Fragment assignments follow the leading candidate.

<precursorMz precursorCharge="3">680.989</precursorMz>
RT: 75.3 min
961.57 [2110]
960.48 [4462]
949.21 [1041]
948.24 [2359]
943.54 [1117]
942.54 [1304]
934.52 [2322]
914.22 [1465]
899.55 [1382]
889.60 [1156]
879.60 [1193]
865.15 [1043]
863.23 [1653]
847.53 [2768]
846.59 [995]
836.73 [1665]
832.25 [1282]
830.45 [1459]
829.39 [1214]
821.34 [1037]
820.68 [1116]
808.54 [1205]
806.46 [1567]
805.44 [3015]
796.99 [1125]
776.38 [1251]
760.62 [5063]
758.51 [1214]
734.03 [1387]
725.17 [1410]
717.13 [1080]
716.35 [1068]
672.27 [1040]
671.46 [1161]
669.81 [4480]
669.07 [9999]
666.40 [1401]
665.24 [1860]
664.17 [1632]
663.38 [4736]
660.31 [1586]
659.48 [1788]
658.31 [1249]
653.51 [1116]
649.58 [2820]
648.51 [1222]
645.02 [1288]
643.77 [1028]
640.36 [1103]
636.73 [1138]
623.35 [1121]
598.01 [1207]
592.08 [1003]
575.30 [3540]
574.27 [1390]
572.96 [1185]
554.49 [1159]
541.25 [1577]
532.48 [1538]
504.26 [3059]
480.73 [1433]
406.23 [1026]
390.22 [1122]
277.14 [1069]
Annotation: {"390.22": "y3", "504.26": "y4", "575.30": "y5", "805.44": "y7", "934.52": "y8", "541.25": "y9++", "598.01": "y10++", "669.07": "y12++", "846.59": "y15++", "776.38": "b7", "847.53": "b8", "960.48": "b9", "480.73": "b9++", "554.49": "b10++", "734.03": "b13++", "658.31": "y6-H2O", "574.27": "b5-H2O", "829.39": "b8-H2O", "830.45": "b8-NH3", "942.54": "b9-H2O", "760.62": "b14-H2O++", "806.46": "y7 13C", "961.57": "b9 13C"}
Top hit: EGYNQIAAIFEETANNEK
Probability correct: 99%
Lower-ranked matches: none in contention
Mods: none
Chemical formula: C88H133N23O33
Intensity explained: 47%
Bond coverage: 10 of 17
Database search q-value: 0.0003
Species: Clostridioides difficile
Measured neutral mass: 2039.945 Da
Order taken from the database: E1-Y3, N4-I6, E12-T13, N16-K18

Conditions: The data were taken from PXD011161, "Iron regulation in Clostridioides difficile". Source organism: Clostridioides difficile 050-P50-2011. The sample: material: cells (cytoplasmic proteome); genotype: wild type; treatment: low iron; dose: 0.2 µM iron; time: exponential growth phase; medium: Clostridium difficile minimal medium (CDMM). The peptides result from digestion with trypsin. How were the spectra acquired? On LTQ Orbitrap Elite, using CID. MS2 resolution: low (0.5 m/z tolerance).